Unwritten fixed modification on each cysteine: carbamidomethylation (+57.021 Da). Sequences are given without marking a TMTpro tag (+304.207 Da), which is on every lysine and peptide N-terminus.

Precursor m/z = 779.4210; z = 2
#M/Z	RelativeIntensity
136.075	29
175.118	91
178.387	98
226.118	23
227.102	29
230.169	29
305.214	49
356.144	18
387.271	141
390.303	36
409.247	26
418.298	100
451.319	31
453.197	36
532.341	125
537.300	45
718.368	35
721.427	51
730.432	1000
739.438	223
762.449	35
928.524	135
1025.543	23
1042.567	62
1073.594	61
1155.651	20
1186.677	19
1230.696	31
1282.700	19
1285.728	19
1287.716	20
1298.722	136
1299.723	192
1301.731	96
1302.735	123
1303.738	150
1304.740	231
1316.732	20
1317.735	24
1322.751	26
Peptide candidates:
#1 LNPS(ph)FLDLVR, probability 0.99
Modified residues: phosphorylation on S4 | Error: -0.9 ppm | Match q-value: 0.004 | Source protein: Solute carrier family 22 member 2 (Slc22a2, O70577) | Residues: 331-340 | Organism: Mus musculus | Precursor neutral mass: 1556.827 Da | Order not shown by the fragments: P3-S4, F5-D7, L8-V9
Explained peaks:
- 175.12: y1
- 305.21: intact tag
- 387.27: y3
- 390.30: a1
- 418.30: b1
- 532.34: b2
- 730.43: p-98(2+)
- 762.45: y6
- 928.52: y8-98
- 1042.57: y9-98
- 1073.59: b7-98
- 1186.68: b8-98

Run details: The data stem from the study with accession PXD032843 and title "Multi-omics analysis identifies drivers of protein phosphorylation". Sample organism: Mus musculus. Enzyme: trypsin. Fragmentation = HCD.